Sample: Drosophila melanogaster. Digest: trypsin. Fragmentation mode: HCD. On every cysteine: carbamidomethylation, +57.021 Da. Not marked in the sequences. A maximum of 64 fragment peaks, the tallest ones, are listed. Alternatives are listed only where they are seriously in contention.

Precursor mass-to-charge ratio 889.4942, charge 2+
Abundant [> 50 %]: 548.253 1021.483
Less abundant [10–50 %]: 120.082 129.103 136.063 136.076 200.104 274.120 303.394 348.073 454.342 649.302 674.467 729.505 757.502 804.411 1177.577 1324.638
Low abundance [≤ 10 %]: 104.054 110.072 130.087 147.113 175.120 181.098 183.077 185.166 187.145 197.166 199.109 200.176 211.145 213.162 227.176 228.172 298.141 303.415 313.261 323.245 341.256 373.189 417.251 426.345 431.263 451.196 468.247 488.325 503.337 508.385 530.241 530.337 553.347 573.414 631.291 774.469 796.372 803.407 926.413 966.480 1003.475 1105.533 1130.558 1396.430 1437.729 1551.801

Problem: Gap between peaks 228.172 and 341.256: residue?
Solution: Difference 113.084, in line with leucine or isoleucine (L/I) (residue mass 113.084).

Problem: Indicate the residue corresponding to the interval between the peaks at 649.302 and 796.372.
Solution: Between the peaks lies a gap of 147.070, matching phenylalanine (F), for which the residue mass is 147.068.

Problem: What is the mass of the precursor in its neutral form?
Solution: 1776.974 Da, which is the difference m/z − 1.00728 multiplied by 2.

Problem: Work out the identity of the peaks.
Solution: immonium F (120.082); y1-H2O (129.103); y1-NH3 (130.087); y1 (147.113); internal-TP-H2O (181.098); internal-VI-CO (185.166); internal-TP (199.109); a2 (200.176); b2-NH3 (211.145); internal-VI (213.162); internal-II (227.176); b2 (228.172); a3 (313.261); b3-H2O (323.245); b3 (341.256); internal-PGAF (373.189); internal-IFGV (417.251); a4 (426.345); y4 (451.196); b4 (454.342); y5-H2O (530.241); y5 (548.253); y6-H2O (631.291); y6 (649.302); a7 (729.505); b7 (757.502); y7 (796.372); y10-H2O (1003.475); y10 (1021.483); y12 (1177.577); y13 (1324.638); y14 (1437.729)

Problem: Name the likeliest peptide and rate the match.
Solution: KVIIFGVPGAFTPGCSK, 0.99

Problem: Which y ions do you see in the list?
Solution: y1, y4, y5, y6, y7, y10, y12, y13 and y14.

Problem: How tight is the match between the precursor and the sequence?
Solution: Taking 889.4871 as the calculated m/z, the error equals +8.0 ppm.